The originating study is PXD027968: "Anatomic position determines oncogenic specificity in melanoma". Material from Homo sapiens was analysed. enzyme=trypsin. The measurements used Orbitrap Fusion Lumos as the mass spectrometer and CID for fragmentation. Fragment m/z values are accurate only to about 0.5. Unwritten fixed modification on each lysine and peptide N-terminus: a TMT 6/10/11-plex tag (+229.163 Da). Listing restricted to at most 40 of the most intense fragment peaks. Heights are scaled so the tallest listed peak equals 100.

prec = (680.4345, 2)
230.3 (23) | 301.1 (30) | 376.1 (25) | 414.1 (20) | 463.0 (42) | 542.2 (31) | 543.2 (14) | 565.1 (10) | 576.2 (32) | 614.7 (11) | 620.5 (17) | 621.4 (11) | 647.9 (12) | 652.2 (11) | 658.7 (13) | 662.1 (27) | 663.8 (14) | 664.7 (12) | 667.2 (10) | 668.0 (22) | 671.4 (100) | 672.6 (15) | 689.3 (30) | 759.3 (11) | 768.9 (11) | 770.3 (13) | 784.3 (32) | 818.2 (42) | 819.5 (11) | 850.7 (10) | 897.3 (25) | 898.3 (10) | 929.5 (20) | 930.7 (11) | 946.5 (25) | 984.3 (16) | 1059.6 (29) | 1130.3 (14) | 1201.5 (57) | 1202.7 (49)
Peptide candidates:
1) ALQELLSK	0.99
Molecular formula: C56[13C]8H112N12[15N]2O17 | Monoisotopic mass: 1358.8539 Da | Precursor error: +0.4 ppm | Matched intensity: 55% | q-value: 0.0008 | Protein's organism: Homo sapiens | Observed mass: 1358.854 Da | Residues whose order the peaks leave open: none
Interpreted peaks: b1+ = 301.1, y1+ = 376.1, b2+ = 414.1, y2+ = 463.0, b3+ = 542.2, b3+ iso1 = 543.2, y3+ = 576.2, precursor-H2O++ = 671.4, y4+ = 689.3, b5+ = 784.3, y5+ = 818.2, b6+ = 897.3, b6+ iso1 = 898.3, y6+ = 946.5, b7+ = 984.3, y7+ = 1059.6